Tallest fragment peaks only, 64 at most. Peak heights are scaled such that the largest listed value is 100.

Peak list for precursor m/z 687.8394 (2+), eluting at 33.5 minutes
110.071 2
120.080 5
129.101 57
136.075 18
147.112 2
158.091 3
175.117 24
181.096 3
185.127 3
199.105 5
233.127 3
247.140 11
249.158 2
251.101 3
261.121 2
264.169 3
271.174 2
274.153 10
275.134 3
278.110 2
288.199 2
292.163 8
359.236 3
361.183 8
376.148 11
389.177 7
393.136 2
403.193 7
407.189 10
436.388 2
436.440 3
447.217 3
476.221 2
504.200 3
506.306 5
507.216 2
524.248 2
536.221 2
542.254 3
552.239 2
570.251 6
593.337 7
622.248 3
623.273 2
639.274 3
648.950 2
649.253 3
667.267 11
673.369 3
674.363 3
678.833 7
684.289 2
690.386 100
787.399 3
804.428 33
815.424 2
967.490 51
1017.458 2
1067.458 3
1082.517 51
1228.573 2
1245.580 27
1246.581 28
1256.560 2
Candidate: KYDYNPSFAIR via the M+1 peak (high)
PTMs: none
Intensity explained: 74%
Protein match: 5'-nucleotidase domain-containing protein 2 (NT5DC2, Q9H857)
Organism: Homo sapiens
Order taken from the database: none
Ions assigned:
110.071 2 ?
120.080 5 F immonium
129.101 57 ?
136.075 18 Y immonium
147.112 2 ?
158.091 3 y1-17
175.117 24 y1
181.096 3 ?
185.127 3 int AI
199.105 5 ?
233.127 3 ?
247.140 11 ?
249.158 2 ?
251.101 3 ?
261.121 2 ?
264.169 3 a2
271.174 2 y2-17
274.153 10 b2-18
275.134 3 b2-17
278.110 2 int YN
288.199 2 y2
292.163 8 b2
359.236 3 y3
361.183 8 ?
376.148 11 ?
389.177 7 b3-18
393.136 2 int DYN
403.193 7 int PSFA
407.189 10 b3
436.388 2 ?
436.440 3 ?
447.217 3 ?
476.221 2 ?
504.200 3 ?
506.306 5 y4
507.216 2 ?
524.248 2 ?
536.221 2 ?
542.254 3 a4
552.239 2 b4-18
570.251 6 b4
593.337 7 y5
622.248 3 ?
623.273 2 ?
639.274 3 ?
648.950 2 ?
649.253 3 ?
667.267 11 b5-17
673.369 3 ?
674.363 3 ?
678.833 7 p-17^2
684.289 2 b5
690.386 100 y6
787.399 3 y7-17
804.428 33 y7
815.424 2 ?
967.490 51 y8
1017.458 2 ?
1067.458 3 ?
1082.517 51 y9
1228.573 2 ?
1245.580 27 y10
1246.581 28 y10 13C
1256.560 2 ?

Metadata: The specimen is from Homo sapiens. Digested with trypsin. How were the ions fragmented? By HCD.